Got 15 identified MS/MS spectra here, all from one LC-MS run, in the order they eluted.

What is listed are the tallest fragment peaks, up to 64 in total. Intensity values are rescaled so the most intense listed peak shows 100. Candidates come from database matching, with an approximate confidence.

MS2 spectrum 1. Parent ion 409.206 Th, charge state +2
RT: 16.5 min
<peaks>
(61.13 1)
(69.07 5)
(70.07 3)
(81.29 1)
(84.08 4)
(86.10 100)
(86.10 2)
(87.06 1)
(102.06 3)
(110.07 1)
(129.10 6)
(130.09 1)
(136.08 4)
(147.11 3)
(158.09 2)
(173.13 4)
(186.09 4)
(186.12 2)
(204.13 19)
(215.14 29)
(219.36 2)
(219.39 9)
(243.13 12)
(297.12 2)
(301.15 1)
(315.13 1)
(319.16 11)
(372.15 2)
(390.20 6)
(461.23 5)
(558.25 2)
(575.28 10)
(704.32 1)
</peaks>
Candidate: IENAADGK (0.98)
Explained intensity: 87%; Measured neutral mass: 816.397 Da
Fragment annotation:
- imm(K-17), 84.08
- imm(L/I), 86.10
- imm(N), 87.06
- imm(E), 102.06
- y1-18, 129.10
- y1-17, 130.09
- y1, 147.11
- internal NA-28, 158.09
- internal NA, 186.09
- y2-18, 186.12
- y2, 204.13
- a2, 215.14
- b2, 243.13
- internal ENA-18, 297.12
- y3-18, 301.15
- internal ENA, 315.13
- y3, 319.16
- y4, 390.20
- y5, 461.23
- y6-17, 558.25
- y6, 575.28
- y7, 704.32

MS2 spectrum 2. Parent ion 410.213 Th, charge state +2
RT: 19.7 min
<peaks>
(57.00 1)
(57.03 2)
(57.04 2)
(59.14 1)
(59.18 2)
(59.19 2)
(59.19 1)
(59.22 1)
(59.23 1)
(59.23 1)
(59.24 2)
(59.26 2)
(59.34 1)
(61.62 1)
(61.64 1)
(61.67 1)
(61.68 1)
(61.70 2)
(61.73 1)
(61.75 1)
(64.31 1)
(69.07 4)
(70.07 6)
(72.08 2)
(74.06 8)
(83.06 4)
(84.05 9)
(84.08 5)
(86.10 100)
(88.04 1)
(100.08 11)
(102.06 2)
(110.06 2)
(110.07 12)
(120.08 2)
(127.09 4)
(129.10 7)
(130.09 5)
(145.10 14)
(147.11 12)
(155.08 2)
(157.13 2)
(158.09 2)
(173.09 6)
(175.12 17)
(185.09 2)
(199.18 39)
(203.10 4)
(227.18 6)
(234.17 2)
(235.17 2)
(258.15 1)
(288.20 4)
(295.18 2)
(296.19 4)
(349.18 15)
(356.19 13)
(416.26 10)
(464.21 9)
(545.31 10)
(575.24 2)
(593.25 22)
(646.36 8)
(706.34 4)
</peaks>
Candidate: IIEDSSR (0.98)
Explained intensity: 53%; Measured neutral mass: 818.411 Da
Fragment annotation:
- imm(E-18), 84.05
- imm(L/I), 86.10
- imm(D), 88.04
- imm(E), 102.06
- y1-17, 158.09
- y1, 175.12
- a2, 199.18
- b2, 227.18
- y3, 349.18
- y4, 464.21
- y5-18, 575.24
- y5, 593.25
- y6, 706.34

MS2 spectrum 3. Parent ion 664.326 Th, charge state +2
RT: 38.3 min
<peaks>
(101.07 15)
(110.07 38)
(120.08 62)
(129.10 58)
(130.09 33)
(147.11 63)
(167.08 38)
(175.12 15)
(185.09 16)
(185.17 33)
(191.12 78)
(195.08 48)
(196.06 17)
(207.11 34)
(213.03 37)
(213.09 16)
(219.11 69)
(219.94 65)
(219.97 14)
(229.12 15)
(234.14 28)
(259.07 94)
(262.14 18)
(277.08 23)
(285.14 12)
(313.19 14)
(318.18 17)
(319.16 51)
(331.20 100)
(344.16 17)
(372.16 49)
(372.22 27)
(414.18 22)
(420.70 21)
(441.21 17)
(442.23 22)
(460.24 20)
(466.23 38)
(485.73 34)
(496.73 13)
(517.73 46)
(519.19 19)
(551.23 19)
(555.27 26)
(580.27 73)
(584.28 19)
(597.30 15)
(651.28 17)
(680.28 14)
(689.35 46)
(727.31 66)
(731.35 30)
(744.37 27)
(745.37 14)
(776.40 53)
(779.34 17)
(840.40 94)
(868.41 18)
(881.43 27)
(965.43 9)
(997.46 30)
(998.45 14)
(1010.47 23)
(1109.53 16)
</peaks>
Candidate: AFVEHFHEPSK (0.99)
Explained intensity: 50%; Measured neutral mass: 1326.637 Da
Fragment annotation:
- imm(H), 110.07
- imm(F), 120.08
- y1-18, 129.10
- y1-17, 130.09
- y1, 147.11
- internal PS-18, 167.08
- internal PS, 185.09
- a2, 191.12
- b2, 219.11
- internal VE, 229.12
- y2, 234.14
- internal HF, 285.14
- y3-18, 313.19
- b3, 318.18
- y3, 331.20
- internal EHF, 414.18
- y7^2+, 441.21
- y4-18, 442.23
- y4, 460.24
- y8-18^2+, 496.73
- internal EHFH, 551.23
- y9^2+, 555.27
- y5-17, 580.27
- b5, 584.28
- y5, 597.30
- b6, 731.35
- y6, 744.37
- b7, 868.41
- y7, 881.43
- b8, 997.46
- y8, 1010.47
- y9, 1109.53

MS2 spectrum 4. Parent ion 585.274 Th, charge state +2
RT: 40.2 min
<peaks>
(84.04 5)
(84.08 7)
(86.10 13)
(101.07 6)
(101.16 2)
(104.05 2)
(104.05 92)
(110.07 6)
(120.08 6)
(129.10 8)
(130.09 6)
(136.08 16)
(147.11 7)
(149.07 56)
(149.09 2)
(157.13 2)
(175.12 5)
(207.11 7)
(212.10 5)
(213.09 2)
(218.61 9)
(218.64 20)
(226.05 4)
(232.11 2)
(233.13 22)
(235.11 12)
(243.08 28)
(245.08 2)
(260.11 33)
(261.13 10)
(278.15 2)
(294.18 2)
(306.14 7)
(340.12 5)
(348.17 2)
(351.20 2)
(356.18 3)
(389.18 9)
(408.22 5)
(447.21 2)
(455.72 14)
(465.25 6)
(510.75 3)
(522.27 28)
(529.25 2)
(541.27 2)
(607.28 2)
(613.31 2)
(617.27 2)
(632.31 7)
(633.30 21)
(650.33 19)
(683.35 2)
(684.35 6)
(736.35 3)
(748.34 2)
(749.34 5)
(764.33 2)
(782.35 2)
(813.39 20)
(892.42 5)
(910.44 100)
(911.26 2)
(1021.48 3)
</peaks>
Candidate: MQPYQGGGGFK (0.99)
Explained intensity: 69%; Measured neutral mass: 1168.533 Da
Fragment annotation:
- imm(Q-17), 84.04
- imm(K-17), 84.08
- imm(Q), 101.07
- imm(M), 104.05
- imm(F), 120.08
- y1-18, 129.10
- y1-17, 130.09
- imm(Y), 136.08
- y1, 147.11
- a2, 232.11
- y5^2+, 233.13
- b2-17, 243.08
- b2, 260.11
- internal PY, 261.13
- y2, 294.18
- y3, 351.20
- internal QPY, 389.18
- y4, 408.22
- y9-17^2+, 447.21
- y9^2+, 455.72
- y5, 465.25
- y6, 522.27
- y7-17, 633.30
- y7, 650.33
- y8, 813.39
- y9, 910.44
- y10-17, 1021.48

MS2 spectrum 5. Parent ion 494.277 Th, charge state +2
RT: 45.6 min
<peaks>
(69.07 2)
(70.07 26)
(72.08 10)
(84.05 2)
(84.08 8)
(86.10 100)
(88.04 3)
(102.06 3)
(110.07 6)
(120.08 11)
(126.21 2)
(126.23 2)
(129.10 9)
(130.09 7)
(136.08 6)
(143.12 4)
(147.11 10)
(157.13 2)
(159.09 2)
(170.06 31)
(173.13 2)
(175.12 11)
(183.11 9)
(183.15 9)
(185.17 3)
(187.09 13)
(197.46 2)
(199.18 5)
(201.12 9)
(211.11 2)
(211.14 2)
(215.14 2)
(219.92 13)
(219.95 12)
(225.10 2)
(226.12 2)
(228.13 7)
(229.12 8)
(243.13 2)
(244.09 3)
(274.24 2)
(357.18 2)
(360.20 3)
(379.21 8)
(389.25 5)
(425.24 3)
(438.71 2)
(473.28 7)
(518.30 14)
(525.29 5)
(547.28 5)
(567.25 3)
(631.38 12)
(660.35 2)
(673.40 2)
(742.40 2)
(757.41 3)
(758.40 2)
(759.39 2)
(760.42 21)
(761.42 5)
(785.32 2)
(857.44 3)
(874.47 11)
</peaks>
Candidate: INELETLR (0.99)
Explained intensity: 40%; Measured neutral mass: 986.539 Da
Fragment annotation:
- imm(E-18), 84.05
- imm(L/I), 86.10
- imm(E), 102.06
- y1, 175.12
- b2-17, 211.11
- b2, 228.13
- b3, 357.18
- y3, 389.25
- y4, 518.30
- y5, 631.38
- y6, 760.42
- y7-17, 857.44
- y7, 874.47

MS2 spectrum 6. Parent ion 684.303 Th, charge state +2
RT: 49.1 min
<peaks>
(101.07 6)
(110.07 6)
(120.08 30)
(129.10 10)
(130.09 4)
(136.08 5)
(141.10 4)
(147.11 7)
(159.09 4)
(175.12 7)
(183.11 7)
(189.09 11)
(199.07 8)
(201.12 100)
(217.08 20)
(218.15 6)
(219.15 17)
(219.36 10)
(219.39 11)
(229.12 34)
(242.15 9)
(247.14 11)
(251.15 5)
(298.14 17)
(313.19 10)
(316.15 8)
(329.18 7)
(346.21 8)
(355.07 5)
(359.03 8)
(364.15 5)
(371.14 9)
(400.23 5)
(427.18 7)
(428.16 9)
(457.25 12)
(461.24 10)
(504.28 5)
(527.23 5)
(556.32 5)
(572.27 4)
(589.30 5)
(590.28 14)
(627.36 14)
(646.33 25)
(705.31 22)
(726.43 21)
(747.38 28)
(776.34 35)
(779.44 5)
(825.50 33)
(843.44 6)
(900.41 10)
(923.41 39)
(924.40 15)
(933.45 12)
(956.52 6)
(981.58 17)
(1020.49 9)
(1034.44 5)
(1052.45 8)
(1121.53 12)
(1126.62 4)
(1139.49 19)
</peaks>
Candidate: DLSEFADEDQAK (0.99)
Explained intensity: 53%; Measured neutral mass: 1366.591 Da
Fragment annotation:
- imm(Q), 101.07
- imm(F), 120.08
- y1-18, 129.10
- y1-17, 130.09
- y1, 147.11
- internal SE-28, 189.09
- internal SE-18, 199.07
- a2, 201.12
- internal SE, 217.08
- y2, 218.15
- b2, 229.12
- b3-18, 298.14
- b3, 316.15
- y3-17, 329.18
- y3, 346.21
- internal SEF, 364.15
- b4-18, 427.18
- y4, 461.24
- y5-18, 572.27
- y5, 590.28
- y6, 705.31
- y7, 776.34
- y8, 923.41
- y9-18, 1034.44
- y9, 1052.45
- y10, 1139.49
Apparently also in the isolation window: VFTSWTGGGAAASR, charge 2, m/z 684.34; its peaks: y1 175.12, b2 247.14, y7 589.30, y8 646.33, y9 747.38, y10 933.45, y11 1020.49, y12 1121.53

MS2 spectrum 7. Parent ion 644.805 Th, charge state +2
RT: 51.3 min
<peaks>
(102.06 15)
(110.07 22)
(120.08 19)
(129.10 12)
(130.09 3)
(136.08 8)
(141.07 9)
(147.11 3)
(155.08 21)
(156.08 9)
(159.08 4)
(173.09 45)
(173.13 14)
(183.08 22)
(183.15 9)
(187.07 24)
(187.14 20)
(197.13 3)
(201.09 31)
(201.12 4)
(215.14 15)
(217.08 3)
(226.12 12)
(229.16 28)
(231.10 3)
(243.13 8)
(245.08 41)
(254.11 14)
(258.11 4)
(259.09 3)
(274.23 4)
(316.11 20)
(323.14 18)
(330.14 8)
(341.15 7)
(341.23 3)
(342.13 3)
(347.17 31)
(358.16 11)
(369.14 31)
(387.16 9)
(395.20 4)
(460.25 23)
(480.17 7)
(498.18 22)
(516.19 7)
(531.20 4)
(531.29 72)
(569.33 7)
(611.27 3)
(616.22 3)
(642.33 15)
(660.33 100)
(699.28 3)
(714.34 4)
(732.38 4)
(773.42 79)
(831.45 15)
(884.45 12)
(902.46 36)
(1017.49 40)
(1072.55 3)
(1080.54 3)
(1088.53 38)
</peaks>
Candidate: EAADELEALRGD (0.99)
Explained intensity: 72%; Measured neutral mass: 1287.595 Da
Fragment annotation:
- a1, 102.06
- internal AD-28, 159.08
- a2, 173.09
- b2-18, 183.08
- internal AD, 187.07
- b2, 201.09
- internal EL-28, 215.14
- internal DE-28, 217.08
- internal EL, 243.13
- internal DE, 245.08
- b3-18, 254.11
- internal AAD, 258.11
- internal ADE, 316.11
- y3-17, 330.14
- internal ALR, 341.23
- y3, 347.17
- internal DEL, 358.16
- b4-18, 369.14
- y4, 460.25
- b5-18, 498.18
- b5, 516.19
- y5, 531.29
- b6-18, 611.27
- y6-18, 642.33
- y6, 660.33
- y7, 773.42
- y8-18, 884.45
- y8, 902.46
- y9, 1017.49
- b10-18, 1080.54
- y10, 1088.53

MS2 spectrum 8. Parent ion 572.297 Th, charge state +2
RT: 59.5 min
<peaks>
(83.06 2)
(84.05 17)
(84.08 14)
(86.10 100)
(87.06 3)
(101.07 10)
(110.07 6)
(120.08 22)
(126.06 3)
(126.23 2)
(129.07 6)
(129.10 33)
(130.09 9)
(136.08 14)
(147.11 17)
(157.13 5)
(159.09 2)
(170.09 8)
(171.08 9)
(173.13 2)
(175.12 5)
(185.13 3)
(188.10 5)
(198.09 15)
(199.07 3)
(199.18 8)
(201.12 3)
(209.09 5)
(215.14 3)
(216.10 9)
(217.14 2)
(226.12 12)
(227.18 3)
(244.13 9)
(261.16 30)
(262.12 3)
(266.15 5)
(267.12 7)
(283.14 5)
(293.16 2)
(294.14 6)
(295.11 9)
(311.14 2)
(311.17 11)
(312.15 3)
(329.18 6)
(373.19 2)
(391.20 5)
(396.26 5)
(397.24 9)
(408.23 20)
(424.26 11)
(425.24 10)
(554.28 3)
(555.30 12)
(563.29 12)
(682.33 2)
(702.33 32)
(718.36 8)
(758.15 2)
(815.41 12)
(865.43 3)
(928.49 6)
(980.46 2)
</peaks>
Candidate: QSLIMYFNK (0.99)
Explained intensity: 82%; Measured neutral mass: 1142.579 Da
Fragment annotation:
- imm(Q-17), 84.05
- imm(K-17), 84.08
- imm(L/I), 86.10
- imm(N), 87.06
- a1, 101.07
- imm(F), 120.08
- y1-18, 129.10
- y1-17, 130.09
- imm(Y), 136.08
- y1, 147.11
- internal SL-28, 173.13
- a2, 188.10
- b2-18, 198.09
- b2-17, 199.07
- internal LI-28, 199.18
- internal SL, 201.12
- b2, 216.10
- internal LI, 227.18
- y2-17, 244.13
- y2, 261.16
- internal FN, 262.12
- internal MY-28, 267.12
- internal YF-28, 283.14
- internal MY, 295.11
- internal YF, 311.14
- b3-18, 311.17
- b3-17, 312.15
- b3, 329.18
- y3-17, 391.20
- y3, 408.23
- b4-18, 424.26
- b4-17, 425.24
- b5-18, 555.30
- precursor-18^2+, 563.29
- y5, 702.33
- b6-18, 718.36
- y6, 815.41
- b7-18, 865.43
- y7, 928.49
- b8-17, 980.46

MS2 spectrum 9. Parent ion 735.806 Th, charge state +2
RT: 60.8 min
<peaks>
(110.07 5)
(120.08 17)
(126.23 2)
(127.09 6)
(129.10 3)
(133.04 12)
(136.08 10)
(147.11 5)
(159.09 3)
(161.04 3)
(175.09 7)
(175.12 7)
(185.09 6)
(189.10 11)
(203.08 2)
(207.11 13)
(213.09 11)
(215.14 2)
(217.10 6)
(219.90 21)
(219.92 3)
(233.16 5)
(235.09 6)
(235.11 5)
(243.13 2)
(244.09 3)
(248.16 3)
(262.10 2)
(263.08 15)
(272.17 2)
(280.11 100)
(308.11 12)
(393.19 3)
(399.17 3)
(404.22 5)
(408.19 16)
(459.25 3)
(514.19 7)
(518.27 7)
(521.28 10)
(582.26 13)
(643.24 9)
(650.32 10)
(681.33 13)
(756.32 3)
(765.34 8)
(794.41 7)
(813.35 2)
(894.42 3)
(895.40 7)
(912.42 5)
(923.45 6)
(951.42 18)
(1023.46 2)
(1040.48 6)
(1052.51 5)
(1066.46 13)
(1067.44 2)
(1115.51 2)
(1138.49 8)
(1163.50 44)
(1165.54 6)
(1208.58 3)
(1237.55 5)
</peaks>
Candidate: C[+57.0215]FPDWDEIC[+57.0215]TK (0.99)
Explained intensity: 58%; Measured neutral mass: 1469.597 Da
Fragment annotation:
- imm(F), 120.08
- y1-18, 129.10
- a1, 133.04
- y1, 147.11
- imm(W), 159.09
- internal PD-28, 185.09
- internal PD, 213.09
- internal EI-28, 215.14
- internal EI, 243.13
- y2, 248.16
- a2, 280.11
- b2, 308.11
- internal PDW, 399.17
- y3, 408.19
- internal PDWD, 514.19
- y4, 521.28
- y9^2+, 582.26
- internal PDWDE, 643.24
- y5, 650.32
- internal PDWDEI, 756.32
- y6, 765.34
- y7, 951.42
- y8, 1066.46
- y9, 1163.50
Apparently also in the isolation window: SFVDQEMIESMR, charge 2, m/z 736.33; its peaks: y1 175.12, b2 235.11, y3 393.19, y7 895.40, y8 1023.46, y9 1138.49, y10 1237.55

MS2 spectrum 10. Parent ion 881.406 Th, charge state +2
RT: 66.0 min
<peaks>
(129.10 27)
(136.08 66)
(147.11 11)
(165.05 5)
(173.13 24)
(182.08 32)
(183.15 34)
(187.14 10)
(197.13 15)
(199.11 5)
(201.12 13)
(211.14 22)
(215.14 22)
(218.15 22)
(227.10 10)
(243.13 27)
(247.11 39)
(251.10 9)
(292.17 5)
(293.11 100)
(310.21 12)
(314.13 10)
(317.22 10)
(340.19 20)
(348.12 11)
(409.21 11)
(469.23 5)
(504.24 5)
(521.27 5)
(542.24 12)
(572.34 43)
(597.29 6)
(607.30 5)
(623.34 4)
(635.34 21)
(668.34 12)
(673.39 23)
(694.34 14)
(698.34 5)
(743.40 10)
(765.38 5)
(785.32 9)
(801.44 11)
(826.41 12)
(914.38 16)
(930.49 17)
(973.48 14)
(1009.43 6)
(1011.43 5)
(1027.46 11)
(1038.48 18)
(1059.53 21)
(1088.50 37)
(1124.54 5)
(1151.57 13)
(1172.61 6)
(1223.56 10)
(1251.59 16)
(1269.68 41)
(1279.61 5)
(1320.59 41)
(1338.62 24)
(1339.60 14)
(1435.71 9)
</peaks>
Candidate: KYTQFGTFDYSIEY (0.99)
Explained intensity: 33%; Measured neutral mass: 1760.797 Da
Fragment annotation:
- imm(Y), 136.08
- y1, 182.08
- b2, 292.17
- y2-18, 293.11
- b4-17, 504.24
- b4, 521.27
- b5, 668.34
- b7, 826.41
- b8, 973.48
- b9, 1088.50
- b10, 1251.59
- b11-18, 1320.59
- b11, 1338.62
Apparently also in the isolation window: LDVGVQLSWASGTSNTK, charge 2, m/z 881.95; its peaks: y1 147.11, y6 607.30, y7 694.34, y8 765.38, y11 1151.57

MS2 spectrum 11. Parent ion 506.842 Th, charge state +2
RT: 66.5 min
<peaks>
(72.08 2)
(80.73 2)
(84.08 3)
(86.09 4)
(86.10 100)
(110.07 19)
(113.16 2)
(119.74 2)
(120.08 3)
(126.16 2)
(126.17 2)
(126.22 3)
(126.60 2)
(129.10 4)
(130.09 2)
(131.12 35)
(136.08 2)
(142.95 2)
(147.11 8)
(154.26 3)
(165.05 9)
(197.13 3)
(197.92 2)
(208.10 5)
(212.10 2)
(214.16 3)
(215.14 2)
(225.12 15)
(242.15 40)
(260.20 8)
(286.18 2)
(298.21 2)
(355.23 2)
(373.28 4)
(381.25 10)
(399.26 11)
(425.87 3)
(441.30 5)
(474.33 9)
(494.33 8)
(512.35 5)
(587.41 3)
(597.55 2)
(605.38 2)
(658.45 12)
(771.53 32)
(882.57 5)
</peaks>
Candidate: LQLALTLLK (0.99)
Explained intensity: 67%; Measured neutral mass: 1011.669 Da
Fragment annotation:
- imm(K-17), 84.08
- imm(L/I), 86.10
- y1-18, 129.10
- y1-17, 130.09
- y1, 147.11
- internal LT-18, 197.13
- a2, 214.16
- internal LT, 215.14
- b2-17, 225.12
- b2, 242.15
- y2, 260.20
- internal ALT, 286.18
- internal LAL, 298.21
- b3, 355.23
- y3, 373.28
- internal LALT, 399.26
- y8-18^2+, 441.30
- y4, 474.33
- y5, 587.41
- y6, 658.45
- y7, 771.53
- y8-17, 882.57

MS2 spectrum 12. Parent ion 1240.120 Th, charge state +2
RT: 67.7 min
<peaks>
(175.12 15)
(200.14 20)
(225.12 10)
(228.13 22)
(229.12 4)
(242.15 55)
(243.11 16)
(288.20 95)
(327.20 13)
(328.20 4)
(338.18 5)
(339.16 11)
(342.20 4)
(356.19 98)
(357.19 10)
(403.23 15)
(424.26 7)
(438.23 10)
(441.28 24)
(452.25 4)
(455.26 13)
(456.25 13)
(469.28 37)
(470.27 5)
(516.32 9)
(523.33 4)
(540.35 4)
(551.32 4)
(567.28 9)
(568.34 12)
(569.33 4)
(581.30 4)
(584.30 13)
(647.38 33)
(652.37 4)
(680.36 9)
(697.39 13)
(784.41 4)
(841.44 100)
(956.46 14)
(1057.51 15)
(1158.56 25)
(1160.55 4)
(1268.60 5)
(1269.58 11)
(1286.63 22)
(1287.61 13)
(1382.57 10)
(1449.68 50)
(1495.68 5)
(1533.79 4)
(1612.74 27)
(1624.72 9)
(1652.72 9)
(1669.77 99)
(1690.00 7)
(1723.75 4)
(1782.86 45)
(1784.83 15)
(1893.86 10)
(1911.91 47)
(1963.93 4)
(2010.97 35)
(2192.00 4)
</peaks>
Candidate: IQNIVELGYYQTTDGHMIDLR (0.99)
Explained intensity: 85%; Measured neutral mass: 2478.225 Da
Fragment annotation:
- y1, 175.12
- internal NI-28, 200.14
- b2-17, 225.12
- internal NI, 228.13
- internal VE, 229.12
- b2, 242.15
- internal QN, 243.11
- y2, 288.20
- internal NIV, 327.20
- a3, 328.20
- b3-18, 338.18
- b3-17, 339.16
- b3, 356.19
- y3, 403.23
- a4, 441.28
- b4-17, 452.25
- internal QNIV, 455.26
- internal NIVE, 456.25
- b4, 469.28
- y4, 516.32
- a5, 540.35
- b5-17, 551.32
- b5, 568.34
- b6-17, 680.36
- b6, 697.39
- y6, 784.41
- y7, 841.44
- y8, 956.46
- y9, 1057.51
- y10, 1158.56
- y11-18, 1268.60
- y11-17, 1269.58
- y11, 1286.63
- y12, 1449.68
- y13, 1612.74
- y14-17, 1652.72
- y14, 1669.77
- y15, 1782.86
- y16-18, 1893.86
- y16, 1911.91
- b17, 1963.93
- y17, 2010.97

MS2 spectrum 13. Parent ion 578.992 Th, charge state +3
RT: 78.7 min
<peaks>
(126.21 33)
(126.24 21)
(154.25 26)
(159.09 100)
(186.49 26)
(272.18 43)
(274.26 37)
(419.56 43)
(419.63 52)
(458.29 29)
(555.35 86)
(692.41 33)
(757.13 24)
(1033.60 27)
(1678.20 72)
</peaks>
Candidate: SAWILMDLIHPPLTK (0.90)
Explained intensity: 42%; Measured neutral mass: 1733.954 Da
Fragment annotation:
- imm(W), 159.09
- y4, 458.29
- y5, 555.35
- y6, 692.41
- y9, 1033.60

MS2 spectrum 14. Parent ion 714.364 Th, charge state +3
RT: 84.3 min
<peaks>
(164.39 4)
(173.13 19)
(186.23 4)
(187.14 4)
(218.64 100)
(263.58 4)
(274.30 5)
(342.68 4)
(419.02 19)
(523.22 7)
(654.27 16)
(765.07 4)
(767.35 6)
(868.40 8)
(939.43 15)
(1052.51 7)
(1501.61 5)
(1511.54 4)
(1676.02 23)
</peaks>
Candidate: TVGNVFATDAILATIMC[+57.0215]STR (0.90)
Explained intensity: 31%; Measured neutral mass: 2140.070 Da
Fragment annotation:
- a2, 173.13
- y4, 523.22
- y5, 654.27
- y6, 767.35
- y7, 868.40
- y8, 939.43
- y9, 1052.51

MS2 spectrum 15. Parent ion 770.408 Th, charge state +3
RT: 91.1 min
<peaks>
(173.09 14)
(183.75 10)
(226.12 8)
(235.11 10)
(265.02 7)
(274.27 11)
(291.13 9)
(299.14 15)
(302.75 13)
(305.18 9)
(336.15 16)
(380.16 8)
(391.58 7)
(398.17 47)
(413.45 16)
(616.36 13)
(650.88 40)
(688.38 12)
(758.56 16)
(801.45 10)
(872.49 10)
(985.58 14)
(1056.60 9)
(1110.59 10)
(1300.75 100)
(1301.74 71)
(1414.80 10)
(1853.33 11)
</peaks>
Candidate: TAYYSFYLPFALALHLAGYK (0.90)
Explained intensity: 54%; Measured neutral mass: 2308.202 Da
Fragment annotation:
- b2, 173.09
- internal AY, 235.11
- b3, 336.15
- internal AYY, 398.17
- y12^2+, 650.88
- y6, 688.38
- y7, 801.45
- y8, 872.49
- y9, 985.58
- y10, 1056.60
- y12, 1300.75

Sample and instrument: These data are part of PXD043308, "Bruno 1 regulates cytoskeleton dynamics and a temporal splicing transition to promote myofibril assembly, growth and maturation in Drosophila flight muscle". Material from Drosophila melanogaster was analysed. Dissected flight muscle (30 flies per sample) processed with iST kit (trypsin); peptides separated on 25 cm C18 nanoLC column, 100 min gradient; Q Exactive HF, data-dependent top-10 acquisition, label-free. Conditions of this sample: material: flight muscle. Digestion: trypsin. Peptides were fragmented with HCD and the spectra were recorded on Q Exactive HF.